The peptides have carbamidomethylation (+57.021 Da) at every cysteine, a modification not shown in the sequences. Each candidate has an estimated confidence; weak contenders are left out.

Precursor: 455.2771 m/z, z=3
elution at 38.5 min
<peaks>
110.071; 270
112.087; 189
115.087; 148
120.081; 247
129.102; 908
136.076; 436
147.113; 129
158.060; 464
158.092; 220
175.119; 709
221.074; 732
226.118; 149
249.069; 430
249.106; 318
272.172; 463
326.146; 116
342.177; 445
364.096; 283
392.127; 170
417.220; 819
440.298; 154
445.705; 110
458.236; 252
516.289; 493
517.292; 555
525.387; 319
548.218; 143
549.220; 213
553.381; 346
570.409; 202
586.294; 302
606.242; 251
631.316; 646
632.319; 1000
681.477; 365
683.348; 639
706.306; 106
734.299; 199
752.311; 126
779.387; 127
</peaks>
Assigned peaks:
m/z 175.119: y1 +R
m/z 272.172: y2 +P
m/z 458.236: y4 +GE
m/z 586.294: y5 +Q
m/z 683.348: y6 +P
m/z 342.177: y6^2
m/z 440.298: b4
m/z 553.381: b5 +L
m/z 681.477: b6 +K
m/z 158.092: y1-NH3
m/z 525.387: a5
m/z 112.087: Imm-R-NH3
Candidate: RIIGLKPQGEPR (0.99)
Precursor mass error: -0.1 ppm
Explained intensity: 31%
Bonds covered: 7 of 11
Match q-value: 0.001
Source protein: Sodium/potassium-transporting ATPase subunit beta-3 (ATP1B3, Q3T0C6)
Protein positions: 177-188
Protein's organism: Bos taurus
Order taken from the database: R1-G4, G9-E10

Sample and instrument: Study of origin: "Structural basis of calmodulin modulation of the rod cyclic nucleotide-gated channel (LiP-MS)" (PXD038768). Species sampled: Bos taurus. Recorded for this sample: material: rod outer segment membranes. Proteins were digested with trypsin. Fragmentation was carried out by HCD, with Orbitrap Exploris 480 as the instrument.